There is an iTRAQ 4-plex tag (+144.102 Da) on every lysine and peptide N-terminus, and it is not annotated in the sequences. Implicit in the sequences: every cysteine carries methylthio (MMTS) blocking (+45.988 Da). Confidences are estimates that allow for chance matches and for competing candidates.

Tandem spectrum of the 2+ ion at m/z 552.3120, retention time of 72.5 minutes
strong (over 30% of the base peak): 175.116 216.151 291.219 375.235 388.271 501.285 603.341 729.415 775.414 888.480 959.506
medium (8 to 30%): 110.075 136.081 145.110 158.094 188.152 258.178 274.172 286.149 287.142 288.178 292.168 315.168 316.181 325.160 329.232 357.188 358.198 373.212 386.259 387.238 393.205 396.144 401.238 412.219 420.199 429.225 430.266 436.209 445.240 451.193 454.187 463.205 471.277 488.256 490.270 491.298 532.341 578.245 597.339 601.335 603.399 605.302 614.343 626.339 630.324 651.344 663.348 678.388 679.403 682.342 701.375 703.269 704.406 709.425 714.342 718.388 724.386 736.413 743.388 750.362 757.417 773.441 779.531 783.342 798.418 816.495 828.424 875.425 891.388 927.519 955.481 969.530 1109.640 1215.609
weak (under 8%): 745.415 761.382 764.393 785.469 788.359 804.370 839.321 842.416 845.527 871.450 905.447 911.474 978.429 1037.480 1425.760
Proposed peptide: ALGDIDSLR - 0.99
Modified residues: only the fixed ones | Elemental formula: C44[13C]3H82N13[15N]O16 | Precursor mass error: -0.9 ppm | Matched intensity: 22% | Bond coverage: 7 of 8
Identified fragments: y1 +R = 175.12; y3 +SL = 375.24; y4 +D = 490.27; y5 +I = 603.34; y8 +LGD = 888.48; b2 +AL = 329.23; b3 +G = 386.26; b4 +D = 501.29; y1-NH3 = 158.09; y8-NH3 = 871.45; b7-H2O = 798.42; a1 = 188.15; cleaved tag = 145.11

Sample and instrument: Species of origin: Acidithiobacillus ferrooxidans ATCC 53993. Experimental condition: strain: ATCC 53993; material: cells; itraq mix: control (114), adapted to 100 mM CdSO4 (115), 60 min shock in 75 mM CdSO4 (116). The enzyme used for digestion was trypsin. The data come from TripleTOF 5600.